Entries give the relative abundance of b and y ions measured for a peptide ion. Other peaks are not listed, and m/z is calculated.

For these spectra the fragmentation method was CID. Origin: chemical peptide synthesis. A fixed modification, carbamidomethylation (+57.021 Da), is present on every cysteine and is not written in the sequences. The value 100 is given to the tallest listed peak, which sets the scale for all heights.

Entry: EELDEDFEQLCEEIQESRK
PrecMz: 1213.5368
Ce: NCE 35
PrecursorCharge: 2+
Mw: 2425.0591
peaks:
- {Mz: 372.1765, height: 2, assignment: "b3"}
- {Mz: 390.2459, height: 9, assignment: "y3"}
- {Mz: 487.2035, height: 2, assignment: "b4"}
- {Mz: 519.2885, height: 15, assignment: "y4"}
- {Mz: 616.2460, height: 3, assignment: "b5"}
- {Mz: 646.3192, height: 2, assignment: "y10^2"}
- {Mz: 647.3471, height: 27, assignment: "y5"}
- {Mz: 710.3484, height: 4, assignment: "y11^2"}
- {Mz: 731.2730, height: 7, assignment: "b6"}
- {Mz: 760.4312, height: 27, assignment: "y6"}
- {Mz: 774.8698, height: 3, assignment: "y12^2"}
- {Mz: 848.4040, height: 68, assignment: "y13^2"}
- {Mz: 878.3414, height: 4, assignment: "b7"}
- {Mz: 889.4738, height: 29, assignment: "y7"}
- {Mz: 905.9174, height: 23, assignment: "y14^2"}
- {Mz: 970.4387, height: 100, assignment: "y15^2"}
- {Mz: 1007.3840, height: 8, assignment: "b8"}
- {Mz: 1018.5164, height: 27, assignment: "y8"}
- {Mz: 1027.9521, height: 19, assignment: "y16^2"}
- {Mz: 1084.4943, height: 44, assignment: "y17^2"}
- {Mz: 1135.4426, height: 8, assignment: "b9"}
- {Mz: 1140.4841, height: 4, assignment: "b18^2"}
- {Mz: 1149.0155, height: 8, assignment: "y18^2"}
- {Mz: 1178.5470, height: 66, assignment: "y9"}
- {Mz: 1248.5266, height: 7, assignment: "b10"}
- {Mz: 1291.6311, height: 52, assignment: "y10"}
- {Mz: 1408.5573, height: 3, assignment: "b11"}
- {Mz: 1419.6897, height: 41, assignment: "y11"}
- {Mz: 1537.5999, height: 5, assignment: "b12"}
- {Mz: 1548.7323, height: 24, assignment: "y12"}
- {Mz: 1666.6425, height: 5, assignment: "b13"}
- {Mz: 1695.8007, height: 28, assignment: "y13"}
- {Mz: 1779.7266, height: 4, assignment: "b14"}
- {Mz: 1810.8276, height: 7, assignment: "y14"}
- {Mz: 1907.7852, height: 2, assignment: "b15"}
- {Mz: 1939.8702, height: 2, assignment: "y15"}

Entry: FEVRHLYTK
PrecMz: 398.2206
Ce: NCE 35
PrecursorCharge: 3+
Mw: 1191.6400
peaks:
- {Mz: 147.1128, height: 6, assignment: "y1"}
- {Mz: 248.1605, height: 5, assignment: "y2"}
- {Mz: 262.6576, height: 6, assignment: "y4^2"}
- {Mz: 266.6476, height: 2, assignment: "b4^2"}
- {Mz: 277.1183, height: 21, assignment: "b2"}
- {Mz: 331.1870, height: 3, assignment: "y5^2"}
- {Mz: 335.1770, height: 15, assignment: "b5^2"}
- {Mz: 376.1867, height: 50, assignment: "b3"}
- {Mz: 391.7190, height: 98, assignment: "b6^2"}
- {Mz: 409.2376, height: 7, assignment: "y6^2"}
- {Mz: 411.2238, height: 15, assignment: "y3"}
- {Mz: 458.7718, height: 100, assignment: "y7^2"}
- {Mz: 473.2507, height: 12, assignment: "b7^2"}
- {Mz: 523.2931, height: 77, assignment: "y8^2"}
- {Mz: 524.3079, height: 20, assignment: "y4"}
- {Mz: 532.2878, height: 20, assignment: "b4"}
- {Mz: 669.3467, height: 11, assignment: "b5"}
- {Mz: 782.4308, height: 1, assignment: "b6"}

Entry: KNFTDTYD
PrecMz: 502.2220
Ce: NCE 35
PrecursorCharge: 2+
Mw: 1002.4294
peaks:
- {Mz: 243.1452, height: 4, assignment: "b2"}
- {Mz: 246.1343, height: 2, assignment: "b4^2"}
- {Mz: 297.1081, height: 24, assignment: "y2"}
- {Mz: 354.1716, height: 3, assignment: "b6^2"}
- {Mz: 390.2136, height: 10, assignment: "b3"}
- {Mz: 398.1558, height: 9, assignment: "y3"}
- {Mz: 435.7032, height: 77, assignment: "b7^2"}
- {Mz: 491.2613, height: 24, assignment: "b4"}
- {Mz: 513.1827, height: 6, assignment: "y4"}
- {Mz: 606.2882, height: 16, assignment: "b5"}
- {Mz: 614.2304, height: 15, assignment: "y5"}
- {Mz: 707.3359, height: 51, assignment: "b6"}
- {Mz: 761.2988, height: 9, assignment: "y6"}
- {Mz: 870.3992, height: 100, assignment: "b7"}
- {Mz: 875.3417, height: 2, assignment: "y7"}

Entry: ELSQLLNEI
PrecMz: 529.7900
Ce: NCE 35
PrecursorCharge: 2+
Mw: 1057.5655
peaks:
- {Mz: 243.1339, height: 4, assignment: "b2"}
- {Mz: 261.1445, height: 5, assignment: "y2"}
- {Mz: 330.1660, height: 13, assignment: "b3"}
- {Mz: 375.1874, height: 100, assignment: "y3"}
- {Mz: 488.2715, height: 17, assignment: "y4"}
- {Mz: 571.3086, height: 7, assignment: "b5"}
- {Mz: 684.3926, height: 54, assignment: "b6"}
- {Mz: 729.4141, height: 1, assignment: "y6"}
- {Mz: 798.4356, height: 12, assignment: "b7"}
- {Mz: 927.4782, height: 11, assignment: "b8"}